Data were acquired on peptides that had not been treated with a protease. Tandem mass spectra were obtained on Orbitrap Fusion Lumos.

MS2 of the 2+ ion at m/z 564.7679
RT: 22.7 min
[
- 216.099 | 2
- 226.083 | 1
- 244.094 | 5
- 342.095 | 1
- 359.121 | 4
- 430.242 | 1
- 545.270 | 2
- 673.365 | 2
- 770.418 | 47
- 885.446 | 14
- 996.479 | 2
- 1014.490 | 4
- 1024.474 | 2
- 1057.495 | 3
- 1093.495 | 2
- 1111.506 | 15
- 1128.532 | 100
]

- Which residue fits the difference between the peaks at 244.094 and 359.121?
  Gap 115.027: aspartate (D), residue mass 115.027.

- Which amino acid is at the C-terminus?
  A (alanine).

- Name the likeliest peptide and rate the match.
  NEDPKDRPSA
Match confidence: 0.99
Other contenders: none

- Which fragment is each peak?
  216.099 a2
226.083 b2-18
244.094 b2
342.095 b3-17
359.121 b3
430.242 y4
545.270 y5
673.365 y6
770.418 y7
885.446 y8
996.479 y9-18
1014.490 y9
1128.532 p

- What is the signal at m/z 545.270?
  Peak at m/z 545.270, assigned y5: the last 5 residues (DRPSA), charge 1+.

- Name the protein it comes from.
  Lymphokine-activated killer T-cell-originated protein kinase (PBK, Q96KB5), residues 302 to 311.

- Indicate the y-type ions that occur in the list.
  y4, y5, y6, y7, y8 and y9.

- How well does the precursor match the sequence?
  m/z calculated: 564.7676. Resulting error: +0.5 ppm.